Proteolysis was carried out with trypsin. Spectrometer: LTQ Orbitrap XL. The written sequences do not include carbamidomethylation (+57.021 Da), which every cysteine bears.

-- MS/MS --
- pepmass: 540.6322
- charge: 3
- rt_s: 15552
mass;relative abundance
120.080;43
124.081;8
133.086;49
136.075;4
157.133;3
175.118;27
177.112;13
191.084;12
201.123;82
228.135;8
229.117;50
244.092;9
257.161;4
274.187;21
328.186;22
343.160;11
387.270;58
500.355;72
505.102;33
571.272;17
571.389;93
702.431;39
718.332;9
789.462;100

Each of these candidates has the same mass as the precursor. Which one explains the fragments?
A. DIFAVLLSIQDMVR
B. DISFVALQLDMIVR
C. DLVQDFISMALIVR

Option C: DLVQDFISMALIVR. How many b and y ions does each candidate match? 3 for A, 4 for B and 11 for C.

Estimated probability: 99%
What each peak is:
120.08 → F immonium
175.12 → y1
201.12 → a2
228.14 → int VQ
229.12 → b2
244.09 → int QD
257.16 → y2-NH3
274.19 → y2
328.19 → b3
343.16 → int VQD
387.27 → y3
500.36 → y4
571.27 → b5
571.39 → y5
702.43 → y6
718.33 → b6
789.46 → y7